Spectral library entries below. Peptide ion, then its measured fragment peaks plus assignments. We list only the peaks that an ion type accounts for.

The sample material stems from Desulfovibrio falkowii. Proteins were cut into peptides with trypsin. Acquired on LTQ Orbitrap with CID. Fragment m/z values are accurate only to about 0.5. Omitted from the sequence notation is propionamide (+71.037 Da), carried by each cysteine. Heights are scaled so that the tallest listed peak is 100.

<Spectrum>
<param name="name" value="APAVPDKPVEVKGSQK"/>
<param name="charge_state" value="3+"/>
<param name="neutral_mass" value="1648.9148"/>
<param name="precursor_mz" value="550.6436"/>
<peak_mz>240.12 339.29 527.15 646.56 647.51 656.47 706.18 741.75 775.51 971.41</peak_mz>
<RelativeIntensity>5 3 30 4 14 100 19 11 3 4</RelativeIntensity>
<annotation>"b3" "b4" "y15^3" "y6" "y12-18^2" "y12^2" "y13^2" "y14^2" "y7" "y9"</annotation>
</Spectrum>
Confidence in the match: 99%